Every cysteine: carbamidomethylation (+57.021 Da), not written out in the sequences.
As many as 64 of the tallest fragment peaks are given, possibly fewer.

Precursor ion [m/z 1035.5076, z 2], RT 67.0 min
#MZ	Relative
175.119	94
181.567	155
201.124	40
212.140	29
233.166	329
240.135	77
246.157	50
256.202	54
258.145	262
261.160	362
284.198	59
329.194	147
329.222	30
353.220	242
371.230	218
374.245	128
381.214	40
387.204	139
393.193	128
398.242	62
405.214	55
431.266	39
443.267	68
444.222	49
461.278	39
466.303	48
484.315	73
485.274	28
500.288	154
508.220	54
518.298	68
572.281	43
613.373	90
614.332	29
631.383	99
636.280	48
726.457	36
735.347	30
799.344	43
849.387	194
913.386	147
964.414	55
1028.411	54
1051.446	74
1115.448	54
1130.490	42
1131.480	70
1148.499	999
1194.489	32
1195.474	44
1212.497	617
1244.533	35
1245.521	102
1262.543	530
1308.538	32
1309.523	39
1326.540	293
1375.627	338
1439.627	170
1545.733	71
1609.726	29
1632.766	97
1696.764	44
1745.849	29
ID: FLLSK[Acetyl]LNPSDNYQDM[Oxidation]AR [very strong]
Mods: acetylation on K5 and oxidation on M15
Elemental formula: C90H140N24O30S
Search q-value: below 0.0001
Protein's organism: Saccharomyces cerevisiae
Observed mass: 2069.001 Da
Peak assignments:
175.119  y1
246.157  y2
393.193  y3
508.220  y4
636.280  y5
799.344  y6
913.386  y7
1028.411  y8
1115.448  y9
1212.497  y10
1326.540  y11
1439.627  y12
1609.726  y13
1696.764  y14
261.160  b2
374.245  b3
461.278  b4
631.383  b5
329.194  y3-CH4SO
444.222  y4-CH4SO
572.281  y5-CH4SO
735.347  y6-CH4SO
849.387  y7-CH4SO
964.414  y8-CH4SO
1051.446  y9-CH4SO
1148.499  y10-CH4SO
1194.489  y10-H2O
1195.474  y10-NH3
1262.543  y11-CH4SO
1308.538  y11-H2O
1309.523  y11-NH3
1375.627  y12-CH4SO
1545.733  y13-CH4SO
1632.766  y14-CH4SO
1745.849  y15-CH4SO
443.267  b4-H2O
613.373  b5-H2O
726.457  b6-H2O
233.166  a2
201.124  int. LS
240.135  int. SK[Acetyl]-H2O
256.202  int. K[Acetyl]L-CO
258.145  int. SK[Acetyl]
284.198  int. K[Acetyl]L
353.220  int. LSK[Acetyl]-H2O
371.230  int. LSK[Acetyl]
398.242  int. K[Acetyl]LN
484.315  int. LLSK[Acetyl]
485.274  int. SK[Acetyl]LN

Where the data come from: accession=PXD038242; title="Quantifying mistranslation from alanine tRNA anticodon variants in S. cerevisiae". The sample analysed here came from Saccharomyces cerevisiae. Recorded for this sample: material: cells; medium: medium lacking leucine and uracil. The digesting enzyme was trypsin. Instrument: Orbitrap Eclipse (fragmentation by HCD).